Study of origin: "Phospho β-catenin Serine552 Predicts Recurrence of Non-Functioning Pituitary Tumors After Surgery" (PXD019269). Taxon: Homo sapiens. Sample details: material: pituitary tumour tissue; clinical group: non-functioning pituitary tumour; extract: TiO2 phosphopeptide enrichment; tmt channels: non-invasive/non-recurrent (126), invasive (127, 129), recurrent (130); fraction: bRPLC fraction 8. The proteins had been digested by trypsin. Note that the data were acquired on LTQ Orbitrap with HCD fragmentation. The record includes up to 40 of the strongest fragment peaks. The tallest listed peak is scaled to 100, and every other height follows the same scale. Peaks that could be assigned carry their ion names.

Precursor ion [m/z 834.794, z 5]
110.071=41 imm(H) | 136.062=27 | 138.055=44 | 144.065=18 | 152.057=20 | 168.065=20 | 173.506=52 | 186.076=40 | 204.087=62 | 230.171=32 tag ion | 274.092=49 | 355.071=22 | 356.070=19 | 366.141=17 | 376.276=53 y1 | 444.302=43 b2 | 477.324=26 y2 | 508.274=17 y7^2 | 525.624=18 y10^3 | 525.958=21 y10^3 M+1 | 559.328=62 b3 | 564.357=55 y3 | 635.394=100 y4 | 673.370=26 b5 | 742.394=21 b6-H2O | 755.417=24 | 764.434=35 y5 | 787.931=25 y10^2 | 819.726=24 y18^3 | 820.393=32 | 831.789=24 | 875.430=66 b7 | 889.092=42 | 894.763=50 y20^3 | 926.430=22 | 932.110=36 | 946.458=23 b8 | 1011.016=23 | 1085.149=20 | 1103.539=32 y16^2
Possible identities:
  (+229.16)-TLN(+0.98)GGSDAQDGNQPQHNGESNEDSK(+229.16)DNHEASTK(+229.16), 0.90
Elemental formula: C159[13C]12H268N49[15N]3O69
Calculated mass: 4168.9374 Da
Intensity explained: 56%
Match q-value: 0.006
Protein's organism: Homo sapiens
Order not fixed by the main ion series: T1-L2, S6-D7, Q9-Q13, P14-Q15, H16-N17, G18-D23, S24-D26, N27-H28